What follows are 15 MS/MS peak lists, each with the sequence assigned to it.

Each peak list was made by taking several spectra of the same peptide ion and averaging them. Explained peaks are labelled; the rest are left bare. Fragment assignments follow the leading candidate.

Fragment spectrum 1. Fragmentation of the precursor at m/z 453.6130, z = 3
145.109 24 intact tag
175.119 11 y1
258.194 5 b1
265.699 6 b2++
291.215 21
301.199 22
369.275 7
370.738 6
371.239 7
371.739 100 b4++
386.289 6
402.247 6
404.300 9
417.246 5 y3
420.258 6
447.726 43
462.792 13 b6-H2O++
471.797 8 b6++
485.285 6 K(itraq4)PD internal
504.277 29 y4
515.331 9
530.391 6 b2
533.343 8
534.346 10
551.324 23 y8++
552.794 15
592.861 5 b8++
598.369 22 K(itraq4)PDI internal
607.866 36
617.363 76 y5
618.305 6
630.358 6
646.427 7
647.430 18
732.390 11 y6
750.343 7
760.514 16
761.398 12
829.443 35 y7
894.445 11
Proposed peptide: (itraq4)-LK(itraq4)PDISLER
ID confidence: 99%
Mods: an iTRAQ 4-plex tag on the N-terminus and an iTRAQ 4-plex tag on K2 | Theoretical neutral mass: 1357.8173 Da | Explained intensity: 57% | Bonds covered: 7 of 8

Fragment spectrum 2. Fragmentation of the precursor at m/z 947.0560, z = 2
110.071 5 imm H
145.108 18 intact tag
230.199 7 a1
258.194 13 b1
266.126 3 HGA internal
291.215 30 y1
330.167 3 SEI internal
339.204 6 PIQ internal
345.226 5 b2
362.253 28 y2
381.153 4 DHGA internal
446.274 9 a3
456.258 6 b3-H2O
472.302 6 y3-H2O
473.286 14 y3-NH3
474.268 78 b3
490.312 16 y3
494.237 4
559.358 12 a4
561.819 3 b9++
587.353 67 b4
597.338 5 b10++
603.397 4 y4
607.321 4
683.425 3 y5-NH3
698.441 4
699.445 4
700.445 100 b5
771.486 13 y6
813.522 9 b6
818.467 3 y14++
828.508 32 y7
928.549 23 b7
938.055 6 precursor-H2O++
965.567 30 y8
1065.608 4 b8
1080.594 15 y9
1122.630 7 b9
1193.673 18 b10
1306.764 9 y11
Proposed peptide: (itraq4)-ISEILLDHGAPIQAK(itraq4)
ID confidence: 99%
Mods: an iTRAQ 4-plex tag on the N-terminus and an iTRAQ 4-plex tag on K15 | Theoretical neutral mass: 1892.0975 Da | Explained intensity: 98% | Bonds covered: 14 of 14

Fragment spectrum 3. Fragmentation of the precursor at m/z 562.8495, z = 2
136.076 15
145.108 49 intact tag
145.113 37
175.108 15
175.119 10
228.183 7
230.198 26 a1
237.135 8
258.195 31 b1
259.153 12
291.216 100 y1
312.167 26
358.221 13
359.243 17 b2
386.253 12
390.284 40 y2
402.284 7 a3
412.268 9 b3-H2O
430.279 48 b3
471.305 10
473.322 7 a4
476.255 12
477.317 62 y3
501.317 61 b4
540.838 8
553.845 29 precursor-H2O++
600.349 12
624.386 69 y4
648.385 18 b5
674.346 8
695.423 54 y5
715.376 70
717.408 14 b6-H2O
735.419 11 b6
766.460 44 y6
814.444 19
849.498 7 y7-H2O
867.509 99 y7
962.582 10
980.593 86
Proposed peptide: (itraq4)-LTAAFSVK(itraq4)
ID confidence: 99%
Mods: an iTRAQ 4-plex tag on the N-terminus and an iTRAQ 4-plex tag on K8 | Theoretical neutral mass: 1123.6845 Da | Explained intensity: 67% | Bonds covered: 7 of 7

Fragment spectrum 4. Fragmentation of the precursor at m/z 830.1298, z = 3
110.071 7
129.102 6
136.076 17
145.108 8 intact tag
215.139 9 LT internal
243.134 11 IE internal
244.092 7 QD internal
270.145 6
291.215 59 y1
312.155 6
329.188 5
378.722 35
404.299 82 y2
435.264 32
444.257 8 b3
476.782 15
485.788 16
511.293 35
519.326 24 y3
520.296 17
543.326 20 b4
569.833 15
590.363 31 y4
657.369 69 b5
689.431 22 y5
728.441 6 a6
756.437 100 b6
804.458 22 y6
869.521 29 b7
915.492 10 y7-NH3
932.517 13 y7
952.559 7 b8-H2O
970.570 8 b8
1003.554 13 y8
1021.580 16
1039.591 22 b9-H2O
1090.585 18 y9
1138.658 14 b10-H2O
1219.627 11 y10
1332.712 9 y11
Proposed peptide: (itraq4)-IEGVNVLTSVIESAQDVADLK(itraq4)
ID confidence: 99%
Mods: an iTRAQ 4-plex tag on the N-terminus and an iTRAQ 4-plex tag on K21 | Theoretical neutral mass: 2487.3676 Da | Explained intensity: 73% | Bonds covered: 17 of 20 | Protein match: Cofilin/actin-depolymerizing factor homolog 1 (PFE0165w, Q8I467)

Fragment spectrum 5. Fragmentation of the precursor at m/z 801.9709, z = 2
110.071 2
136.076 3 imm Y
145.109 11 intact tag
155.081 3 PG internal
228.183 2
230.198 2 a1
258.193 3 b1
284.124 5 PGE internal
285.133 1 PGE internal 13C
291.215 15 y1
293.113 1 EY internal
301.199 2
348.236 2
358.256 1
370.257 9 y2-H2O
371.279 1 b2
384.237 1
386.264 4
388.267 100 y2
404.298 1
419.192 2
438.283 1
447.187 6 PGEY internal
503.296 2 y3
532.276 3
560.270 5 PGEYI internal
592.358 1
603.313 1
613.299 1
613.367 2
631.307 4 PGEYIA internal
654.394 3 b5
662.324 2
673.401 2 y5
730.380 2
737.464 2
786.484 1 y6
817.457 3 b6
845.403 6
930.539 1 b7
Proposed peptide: (itraq4)-IIPGEYIAVDPK(itraq4)
ID confidence: 99%
Mods: an iTRAQ 4-plex tag on the N-terminus and an iTRAQ 4-plex tag on K12 | Theoretical neutral mass: 1601.9272 Da | Explained intensity: 83% | Bonds covered: 8 of 11

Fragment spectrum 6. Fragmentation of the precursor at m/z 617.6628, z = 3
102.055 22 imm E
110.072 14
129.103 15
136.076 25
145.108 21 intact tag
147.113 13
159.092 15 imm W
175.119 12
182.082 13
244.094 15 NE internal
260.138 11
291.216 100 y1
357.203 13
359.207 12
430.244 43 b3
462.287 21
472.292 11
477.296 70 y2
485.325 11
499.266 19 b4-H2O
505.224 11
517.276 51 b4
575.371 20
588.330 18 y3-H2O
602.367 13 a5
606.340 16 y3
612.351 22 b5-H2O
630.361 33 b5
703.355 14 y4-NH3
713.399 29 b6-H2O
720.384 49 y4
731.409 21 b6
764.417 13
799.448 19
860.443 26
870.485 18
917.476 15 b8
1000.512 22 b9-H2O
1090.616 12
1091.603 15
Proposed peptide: (itraq4)-LGDSITEGTINEWK(itraq4)
ID confidence: 99%
Mods: an iTRAQ 4-plex tag on the N-terminus and an iTRAQ 4-plex tag on K14 | Theoretical neutral mass: 1849.9665 Da | Explained intensity: 67% | Bonds covered: 9 of 13

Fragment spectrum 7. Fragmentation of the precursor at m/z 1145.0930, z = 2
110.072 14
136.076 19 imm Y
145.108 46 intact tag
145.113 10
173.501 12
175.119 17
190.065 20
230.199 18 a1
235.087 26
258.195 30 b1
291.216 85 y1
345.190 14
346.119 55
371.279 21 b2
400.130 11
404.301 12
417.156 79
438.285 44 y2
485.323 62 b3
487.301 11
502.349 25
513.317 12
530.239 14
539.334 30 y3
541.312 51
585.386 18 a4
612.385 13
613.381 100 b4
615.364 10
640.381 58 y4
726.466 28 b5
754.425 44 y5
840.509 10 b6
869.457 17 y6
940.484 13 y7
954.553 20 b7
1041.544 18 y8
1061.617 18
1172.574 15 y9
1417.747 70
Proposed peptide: (itraq4)-LLNQINNYMTADNTTFK(itraq4)
ID confidence: 99%
Mods: an iTRAQ 4-plex tag on the N-terminus and an iTRAQ 4-plex tag on K17 | Theoretical neutral mass: 2288.1715 Da | Explained intensity: 58% | Bonds covered: 16 of 16

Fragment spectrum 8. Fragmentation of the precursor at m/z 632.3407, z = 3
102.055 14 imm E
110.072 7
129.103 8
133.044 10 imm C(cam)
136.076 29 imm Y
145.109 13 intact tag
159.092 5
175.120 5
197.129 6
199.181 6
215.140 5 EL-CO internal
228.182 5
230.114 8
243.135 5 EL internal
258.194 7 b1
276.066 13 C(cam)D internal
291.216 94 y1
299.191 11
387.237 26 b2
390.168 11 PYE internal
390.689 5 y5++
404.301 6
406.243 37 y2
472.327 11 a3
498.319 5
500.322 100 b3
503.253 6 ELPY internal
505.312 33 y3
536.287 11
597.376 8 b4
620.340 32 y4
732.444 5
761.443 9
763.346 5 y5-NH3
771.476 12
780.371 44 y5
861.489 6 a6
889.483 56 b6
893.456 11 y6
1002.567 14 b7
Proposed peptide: (itraq4)-LELPYELLC(cam)DVDK(itraq4)
ID confidence: 99%
Mods: an iTRAQ 4-plex tag on the N-terminus, carbamidomethylation on C9 and an iTRAQ 4-plex tag on K13 | Theoretical neutral mass: 1894.0001 Da | Explained intensity: 85% | Bonds covered: 11 of 12

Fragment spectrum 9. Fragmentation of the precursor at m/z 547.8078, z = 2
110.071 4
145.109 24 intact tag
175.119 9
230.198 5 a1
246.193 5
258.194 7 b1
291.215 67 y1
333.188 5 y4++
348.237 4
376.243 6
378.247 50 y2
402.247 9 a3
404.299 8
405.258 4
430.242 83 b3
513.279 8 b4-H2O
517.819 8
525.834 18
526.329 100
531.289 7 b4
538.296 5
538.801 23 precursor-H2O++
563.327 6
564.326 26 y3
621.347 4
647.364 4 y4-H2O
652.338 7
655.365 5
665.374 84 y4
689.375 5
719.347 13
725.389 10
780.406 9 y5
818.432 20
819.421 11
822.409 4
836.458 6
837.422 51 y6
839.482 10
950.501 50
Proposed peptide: (itraq4)-IGDTWSK(itraq4)
ID confidence: 99%
Mods: an iTRAQ 4-plex tag on the N-terminus and an iTRAQ 4-plex tag on K7 | Theoretical neutral mass: 1093.6011 Da | Explained intensity: 59% | Bonds covered: 6 of 6

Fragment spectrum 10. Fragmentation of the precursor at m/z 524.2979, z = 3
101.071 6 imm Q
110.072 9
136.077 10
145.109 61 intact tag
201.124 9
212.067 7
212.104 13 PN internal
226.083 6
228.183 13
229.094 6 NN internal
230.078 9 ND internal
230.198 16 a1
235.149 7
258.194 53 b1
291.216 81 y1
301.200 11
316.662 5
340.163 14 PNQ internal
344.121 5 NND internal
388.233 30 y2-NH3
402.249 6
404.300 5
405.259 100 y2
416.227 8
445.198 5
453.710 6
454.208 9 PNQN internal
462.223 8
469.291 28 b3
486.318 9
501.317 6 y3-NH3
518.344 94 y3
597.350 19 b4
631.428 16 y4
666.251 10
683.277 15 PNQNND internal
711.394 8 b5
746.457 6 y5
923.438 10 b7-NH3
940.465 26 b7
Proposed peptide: (itraq4)-LPNQNNDILNK(itraq4)
ID confidence: 99%
Mods: an iTRAQ 4-plex tag on the N-terminus and an iTRAQ 4-plex tag on K11 | Theoretical neutral mass: 1569.8718 Da | Explained intensity: 82% | Bonds covered: 9 of 10

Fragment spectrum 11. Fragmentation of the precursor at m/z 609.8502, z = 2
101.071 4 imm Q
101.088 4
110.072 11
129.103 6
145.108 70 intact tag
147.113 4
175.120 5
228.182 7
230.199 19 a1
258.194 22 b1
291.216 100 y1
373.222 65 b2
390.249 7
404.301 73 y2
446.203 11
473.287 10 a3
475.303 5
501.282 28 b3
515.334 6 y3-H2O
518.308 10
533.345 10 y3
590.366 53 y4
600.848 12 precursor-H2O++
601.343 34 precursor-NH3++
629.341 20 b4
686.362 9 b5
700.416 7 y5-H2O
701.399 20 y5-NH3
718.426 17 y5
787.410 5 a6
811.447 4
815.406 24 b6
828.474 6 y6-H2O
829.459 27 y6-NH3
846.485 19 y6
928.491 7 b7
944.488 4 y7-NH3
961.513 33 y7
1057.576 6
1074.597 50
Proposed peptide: (itraq4)-LDQQGELK(itraq4)
ID confidence: 99%
Mods: an iTRAQ 4-plex tag on the N-terminus and an iTRAQ 4-plex tag on K8 | Theoretical neutral mass: 1217.6859 Da | Explained intensity: 84% | Bonds covered: 7 of 7

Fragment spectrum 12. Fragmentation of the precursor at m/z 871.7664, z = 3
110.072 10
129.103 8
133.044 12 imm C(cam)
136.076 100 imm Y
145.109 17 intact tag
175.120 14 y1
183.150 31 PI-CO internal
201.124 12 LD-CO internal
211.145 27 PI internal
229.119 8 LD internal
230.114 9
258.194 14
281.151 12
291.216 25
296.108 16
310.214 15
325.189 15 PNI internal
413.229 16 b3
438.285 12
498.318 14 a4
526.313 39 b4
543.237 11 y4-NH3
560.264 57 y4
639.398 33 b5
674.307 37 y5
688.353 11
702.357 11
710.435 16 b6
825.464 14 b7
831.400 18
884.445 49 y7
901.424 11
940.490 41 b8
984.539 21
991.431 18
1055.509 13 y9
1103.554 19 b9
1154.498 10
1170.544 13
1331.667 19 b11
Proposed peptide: (itraq4)-GPNILADDYLDINGNPINPQC(cam)R
ID confidence: 99%
Mods: an iTRAQ 4-plex tag on the N-terminus and carbamidomethylation on C21 | Theoretical neutral mass: 2612.2775 Da | Explained intensity: 73% | Bonds covered: 13 of 21

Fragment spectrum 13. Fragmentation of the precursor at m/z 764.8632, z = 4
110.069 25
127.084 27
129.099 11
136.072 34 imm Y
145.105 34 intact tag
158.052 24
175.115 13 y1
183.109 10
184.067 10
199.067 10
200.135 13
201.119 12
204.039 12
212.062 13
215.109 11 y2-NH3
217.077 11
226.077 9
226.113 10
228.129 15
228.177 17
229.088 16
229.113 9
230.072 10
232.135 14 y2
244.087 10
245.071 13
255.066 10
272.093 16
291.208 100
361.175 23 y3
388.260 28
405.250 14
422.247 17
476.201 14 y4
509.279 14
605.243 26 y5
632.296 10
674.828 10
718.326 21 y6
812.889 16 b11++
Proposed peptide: (itraq4)-LEEDLESNK(itraq4)YDIDEEDLLEDEGR
ID confidence: 90%
Mods: an iTRAQ 4-plex tag on the N-terminus and an iTRAQ 4-plex tag on K9 | Theoretical neutral mass: 3055.4237 Da | Explained intensity: 29% | Bonds covered: 7 of 22

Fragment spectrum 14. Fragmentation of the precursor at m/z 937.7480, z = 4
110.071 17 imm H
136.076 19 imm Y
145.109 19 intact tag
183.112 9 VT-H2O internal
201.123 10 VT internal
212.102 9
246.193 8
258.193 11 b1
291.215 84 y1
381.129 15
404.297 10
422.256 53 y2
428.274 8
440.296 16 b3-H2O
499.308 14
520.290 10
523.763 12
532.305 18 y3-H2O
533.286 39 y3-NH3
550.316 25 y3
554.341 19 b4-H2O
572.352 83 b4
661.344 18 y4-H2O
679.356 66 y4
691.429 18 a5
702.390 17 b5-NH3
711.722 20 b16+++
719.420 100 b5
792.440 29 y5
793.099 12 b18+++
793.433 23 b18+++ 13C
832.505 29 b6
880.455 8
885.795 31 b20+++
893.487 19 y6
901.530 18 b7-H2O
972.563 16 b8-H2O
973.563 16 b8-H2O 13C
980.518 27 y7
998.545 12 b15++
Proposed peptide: (itraq4)-LVTNFISAVELYDK(itraq4)NHMLYDLSTLEQMK(itraq4)
ID confidence: 99%
Mods: an iTRAQ 4-plex tag on the N-terminus, an iTRAQ 4-plex tag on K14 and an iTRAQ 4-plex tag on K28 | Theoretical neutral mass: 3746.9629 Da | Explained intensity: 91% | Bonds covered: 15 of 27

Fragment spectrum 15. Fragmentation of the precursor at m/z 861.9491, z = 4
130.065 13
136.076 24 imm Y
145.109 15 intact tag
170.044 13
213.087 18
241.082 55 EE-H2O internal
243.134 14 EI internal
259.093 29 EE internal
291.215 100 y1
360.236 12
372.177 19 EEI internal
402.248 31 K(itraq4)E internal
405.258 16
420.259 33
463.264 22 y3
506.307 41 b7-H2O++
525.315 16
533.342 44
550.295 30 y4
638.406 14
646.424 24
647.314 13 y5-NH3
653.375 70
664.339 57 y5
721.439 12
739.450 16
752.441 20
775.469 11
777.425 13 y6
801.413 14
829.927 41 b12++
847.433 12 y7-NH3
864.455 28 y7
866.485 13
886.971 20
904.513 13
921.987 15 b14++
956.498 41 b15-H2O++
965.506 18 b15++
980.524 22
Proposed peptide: (itraq4)-IGVVEDK(itraq4)ENQEEIASLVEFYSINSGDK(itraq4)
ID confidence: 90%
Mods: an iTRAQ 4-plex tag on the N-terminus, an iTRAQ 4-plex tag on K7 and an iTRAQ 4-plex tag on K27 | Theoretical neutral mass: 3443.7673 Da | Explained intensity: 60% | Bonds covered: 9 of 26

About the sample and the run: organism=Plasmodium falciparum. Fragmentation technique: HCD.